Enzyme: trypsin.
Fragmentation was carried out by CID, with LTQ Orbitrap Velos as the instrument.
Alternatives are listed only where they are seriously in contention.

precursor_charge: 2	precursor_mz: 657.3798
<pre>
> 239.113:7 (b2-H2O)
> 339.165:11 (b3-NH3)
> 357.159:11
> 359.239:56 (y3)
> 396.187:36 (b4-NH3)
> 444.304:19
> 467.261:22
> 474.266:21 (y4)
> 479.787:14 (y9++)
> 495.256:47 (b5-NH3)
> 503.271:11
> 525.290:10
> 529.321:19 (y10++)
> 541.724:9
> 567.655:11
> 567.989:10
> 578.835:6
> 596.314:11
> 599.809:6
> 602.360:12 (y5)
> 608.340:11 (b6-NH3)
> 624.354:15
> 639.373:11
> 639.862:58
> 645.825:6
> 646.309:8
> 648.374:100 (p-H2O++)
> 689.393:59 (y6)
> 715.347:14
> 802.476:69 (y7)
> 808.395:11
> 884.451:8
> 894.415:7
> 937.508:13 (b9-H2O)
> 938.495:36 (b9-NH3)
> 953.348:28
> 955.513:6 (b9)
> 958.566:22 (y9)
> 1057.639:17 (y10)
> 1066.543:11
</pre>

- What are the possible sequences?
  - QQVGVISKDALR (confidence 0.99)

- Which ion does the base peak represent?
  m/z 648.374 is p-H2O++: the whole peptide after loss of water.

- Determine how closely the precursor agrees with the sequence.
  Compared with the calculated m/z (657.3804), the error amounts to -1.0 ppm.

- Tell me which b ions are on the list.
  b9.

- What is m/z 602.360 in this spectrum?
  m/z 602.360 is due to y5, that is, the last 5 residues (KDALR), charge 1+.